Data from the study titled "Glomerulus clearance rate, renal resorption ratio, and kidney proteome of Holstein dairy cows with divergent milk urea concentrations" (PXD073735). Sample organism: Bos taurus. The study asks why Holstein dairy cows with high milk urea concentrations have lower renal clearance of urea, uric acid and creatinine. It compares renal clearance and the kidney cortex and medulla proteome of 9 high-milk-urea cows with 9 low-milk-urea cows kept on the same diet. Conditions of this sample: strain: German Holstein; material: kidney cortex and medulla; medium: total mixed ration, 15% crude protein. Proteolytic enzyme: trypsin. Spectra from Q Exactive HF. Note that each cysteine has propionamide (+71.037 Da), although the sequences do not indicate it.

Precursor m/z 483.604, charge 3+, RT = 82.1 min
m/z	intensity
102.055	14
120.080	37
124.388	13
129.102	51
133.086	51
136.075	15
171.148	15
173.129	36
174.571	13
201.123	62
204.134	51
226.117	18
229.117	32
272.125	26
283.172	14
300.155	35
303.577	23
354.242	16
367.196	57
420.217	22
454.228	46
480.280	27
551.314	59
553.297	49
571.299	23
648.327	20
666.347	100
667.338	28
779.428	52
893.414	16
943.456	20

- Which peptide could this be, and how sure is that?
  VTVVDGVLDALYGK, probability 0.99

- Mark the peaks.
  y6 = 666.35; b2 = 201.12; y5 = 551.31; y3 = 367.20; y7 = 779.43; y2 = 204.13; y1-H2O = 129.10; b6-H2O = 553.30; a2 = 173.13; LDA internal = 300.16; LD internal = 229.12; y4 = 480.28; VDG internal = 272.13; b6 = 571.30; y6-H2O = 648.33; imm. Y = 136.08

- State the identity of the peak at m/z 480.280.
  Assignment for m/z 480.280: y4, i.e. the last 4 residues (LYGK), charge 1+.

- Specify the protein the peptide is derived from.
  Apoptosis-associated speck-like protein containing a CARD (PYCARD, Q8HXK9), residues 126 to 139.

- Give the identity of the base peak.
  m/z 666.347 = y6; the last 6 residues (DALYGK), charge 1+.

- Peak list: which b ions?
  b2 and b6.